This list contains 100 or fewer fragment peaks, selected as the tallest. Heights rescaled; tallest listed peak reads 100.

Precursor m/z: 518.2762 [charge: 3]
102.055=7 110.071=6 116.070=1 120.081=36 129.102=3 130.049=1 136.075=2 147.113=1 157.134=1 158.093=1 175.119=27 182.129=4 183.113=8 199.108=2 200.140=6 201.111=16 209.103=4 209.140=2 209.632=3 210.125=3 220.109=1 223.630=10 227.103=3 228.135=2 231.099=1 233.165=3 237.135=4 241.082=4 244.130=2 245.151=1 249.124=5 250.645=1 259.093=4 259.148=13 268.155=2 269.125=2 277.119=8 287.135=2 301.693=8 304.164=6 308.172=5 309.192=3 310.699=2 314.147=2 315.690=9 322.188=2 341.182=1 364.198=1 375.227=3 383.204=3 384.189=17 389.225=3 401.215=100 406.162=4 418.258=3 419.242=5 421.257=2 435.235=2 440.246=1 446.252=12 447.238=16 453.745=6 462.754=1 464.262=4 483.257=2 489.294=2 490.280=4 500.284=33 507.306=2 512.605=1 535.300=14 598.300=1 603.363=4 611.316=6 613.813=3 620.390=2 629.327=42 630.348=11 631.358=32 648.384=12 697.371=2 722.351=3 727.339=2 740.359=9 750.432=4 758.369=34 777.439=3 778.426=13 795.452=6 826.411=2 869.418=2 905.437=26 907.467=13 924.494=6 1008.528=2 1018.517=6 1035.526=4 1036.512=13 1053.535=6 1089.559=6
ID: QVVHALFEEVPER, 0.99
PTMs: none
Calculated mass: 1551.8045 Da
Intensity explained: 87%
Bond coverage: 11 of 12
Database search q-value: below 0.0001
Protein: Large ribosomal subunit protein bL17c (KIW84_054175, A0A9D5AH55)
Taxon: Pisum sativum
Neutral mass: 1551.807 Da
Order taken from the database: Q1-V2
Matched peaks: y3 at 401.22, y5 at 629.33, imm. F at 120.08, y6 at 758.37, y4 at 500.28, b6-NH3 at 631.36, y1 at 175.12, y7 at 905.44, y3-NH3 at 384.19, b4-NH3 at 447.24, y3++ at 201.11, b5 at 535.30, b5-H2O++ at 259.15, b8-NH3 at 907.47, b9-NH3 at 1036.51, b7-NH3 at 778.43, b6 at 648.38, b4-H2O at 446.25, b4-H2O++ at 223.63, y6-H2O at 740.36, b6-H2O++ at 315.69, int FE at 277.12, imm. E at 102.06, imm. H at 110.07, y8 at 1018.52, y5-H2O at 611.32, y2 at 304.16, a2 at 200.14, y9 at 1089.56, b7 at 795.45, b9 at 1053.54, b8 at 924.49, b8-H2O++ at 453.75, int VHA at 308.17, int FE-CO at 249.12, int VH at 237.14, b4 at 464.26, int EE at 259.09, int FEE at 406.16, int EE-H2O at 241.08, b9-H2O at 1035.53, int HA at 209.10, int PE at 227.10, b3-H2O at 309.19, b7-H2O++ at 389.23, b2-H2O at 210.13, y10++ at 613.81, b7-H2O at 777.44, y3-H2O at 383.20, a5 at 507.31, int HAL at 322.19, a6 at 620.39, int PE-CO at 199.11, b2 at 228.14, y2-NH3 at 287.14, int VHAL at 421.26, b5++ at 268.16, y4-NH3 at 483.26, int VH-CO at 209.14, p-NH3+++ at 512.61, y1-NH3 at 158.09, int EE-CO at 231.10, b8++ at 462.75, y4++ at 250.65

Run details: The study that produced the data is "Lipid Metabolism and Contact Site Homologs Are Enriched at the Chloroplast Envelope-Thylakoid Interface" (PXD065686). The sample was sourced from Lathyrus oleraceus. Conditions of this sample: material: chloroplast membrane fraction; extract: sucrose gradient membrane fraction, in-gel tryptic digest. The protease used was trypsin. The peptides were measured on Orbitrap Eclipse.